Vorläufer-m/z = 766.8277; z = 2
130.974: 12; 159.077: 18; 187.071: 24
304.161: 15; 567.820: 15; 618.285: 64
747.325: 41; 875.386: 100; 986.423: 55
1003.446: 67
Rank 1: GEDDLQQEGQEER [firm, 99%]
Formula: C59H93N19O29; Monoisotopic mass: 1531.6387 Da; Mass error: +1.4 ppm; Backbone bonds with an ion: 6 of 12; Source protein: Coatomer subunit beta' (A0A3Q7J9P5); Position in protein: 823-835; Taxon: Solanum lycopersicum; Residues whose order the peaks leave open: G1-E2, D3-L5, G9-E11, E12-R13
Peaks accounted for: 159.077 (a2), 187.071 (b2), 304.161 (y2), 618.285 (y5), 747.325 (y6), 875.386 (y7), 986.423 (y8-NH3), 1003.446 (y8)

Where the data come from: organism=Solanum lycopersicum. Sample conditions: strain: Micro-Tom; material: stamens from 10 mm floral buds. Protease: trypsin. Recorded on Q Exactive.